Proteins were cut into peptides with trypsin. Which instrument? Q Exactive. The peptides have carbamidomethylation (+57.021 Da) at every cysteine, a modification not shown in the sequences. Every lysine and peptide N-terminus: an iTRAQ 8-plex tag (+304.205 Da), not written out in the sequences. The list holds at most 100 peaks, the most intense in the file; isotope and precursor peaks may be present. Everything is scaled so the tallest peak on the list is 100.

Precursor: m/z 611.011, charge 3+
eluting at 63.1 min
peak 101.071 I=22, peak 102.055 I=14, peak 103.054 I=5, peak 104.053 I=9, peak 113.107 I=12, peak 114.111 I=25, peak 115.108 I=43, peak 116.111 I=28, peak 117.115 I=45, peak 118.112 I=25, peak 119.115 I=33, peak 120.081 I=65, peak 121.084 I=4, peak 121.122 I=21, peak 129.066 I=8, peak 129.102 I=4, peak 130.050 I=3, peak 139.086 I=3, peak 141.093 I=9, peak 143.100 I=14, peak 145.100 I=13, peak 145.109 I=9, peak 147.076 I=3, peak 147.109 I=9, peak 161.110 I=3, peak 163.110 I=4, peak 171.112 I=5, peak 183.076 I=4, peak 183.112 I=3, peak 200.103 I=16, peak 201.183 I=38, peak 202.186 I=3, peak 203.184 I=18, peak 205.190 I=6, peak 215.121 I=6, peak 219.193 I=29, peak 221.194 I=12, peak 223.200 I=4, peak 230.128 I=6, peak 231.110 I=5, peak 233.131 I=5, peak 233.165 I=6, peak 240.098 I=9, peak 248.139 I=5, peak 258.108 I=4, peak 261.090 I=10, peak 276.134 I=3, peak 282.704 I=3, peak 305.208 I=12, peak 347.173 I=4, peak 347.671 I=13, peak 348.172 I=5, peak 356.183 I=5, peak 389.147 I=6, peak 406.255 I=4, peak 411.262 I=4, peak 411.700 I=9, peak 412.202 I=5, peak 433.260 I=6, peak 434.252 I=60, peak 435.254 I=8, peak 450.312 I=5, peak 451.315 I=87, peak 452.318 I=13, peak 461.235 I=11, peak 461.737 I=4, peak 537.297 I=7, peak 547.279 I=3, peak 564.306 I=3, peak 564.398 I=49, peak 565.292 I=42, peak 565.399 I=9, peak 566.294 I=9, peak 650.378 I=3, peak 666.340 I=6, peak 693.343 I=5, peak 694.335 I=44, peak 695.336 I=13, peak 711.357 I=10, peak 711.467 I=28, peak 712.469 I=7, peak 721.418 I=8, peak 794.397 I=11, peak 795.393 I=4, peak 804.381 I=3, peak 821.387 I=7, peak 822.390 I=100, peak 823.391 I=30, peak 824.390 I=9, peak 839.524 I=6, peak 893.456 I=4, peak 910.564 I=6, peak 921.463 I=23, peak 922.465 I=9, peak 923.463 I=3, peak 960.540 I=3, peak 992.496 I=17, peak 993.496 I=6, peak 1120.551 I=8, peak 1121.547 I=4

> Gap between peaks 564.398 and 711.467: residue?
The gap equals 147.069 and corresponds to phenylalanine (F), which has a residue mass of 147.068.

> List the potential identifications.
Q[+0.9840]MEQVAQFLK
Match probability: 99%

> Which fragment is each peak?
[(101.071, "imm(Q)"), (102.055, "imm(E)"), (104.053, "imm(M)"), (113.107, "reporter"), (114.111, "reporter"), (115.108, "reporter"), (116.111, "reporter"), (117.115, "reporter"), (118.112, "reporter"), (119.115, "reporter"), (121.122, "reporter"), (171.112, "int VA"), (200.103, "int AQ"), (240.098, "int EQ-H2O"), (248.139, "int QF-CO"), (258.108, "int EQ"), (261.090, "int ME"), (276.134, "int QF"), (282.704, "y2(2+)"), (305.208, "tag ion"), (389.147, "int MEQ"), (406.255, "a1"), (434.252, "b1"), (435.254, "b1 13C"), (451.315, "y1"), (452.318, "y1 13C"), (537.297, "a2"), (547.279, "b2-H2O"), (564.398, "y2"), (565.292, "b2"), (565.399, "y2 13C"), (566.294, "b2 13C"), (666.340, "a3"), (694.335, "b3"), (695.336, "b3 13C"), (711.467, "y3"), (712.469, "y3 13C"), (794.397, "a4"), (795.393, "a4 13C"), (804.381, "b4-H2O"), (822.390, "b4"), (823.391, "b4 13C"), (824.390, "b4 13C2"), (839.524, "y4"), (910.564, "y5"), (921.463, "b5"), (922.465, "b5 13C"), (923.463, "b5 13C2"), (992.496, "b6"), (993.496, "b6 13C"), (1120.551, "b7"), (1121.547, "b7 13C")]

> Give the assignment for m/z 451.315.
m/z 451.315 corresponds to y1, i.e. the last residue (K), charge 1+.

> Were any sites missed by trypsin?
No site was missed.

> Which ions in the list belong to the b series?
b1, b2, b3, b4, b5, b6 and b7.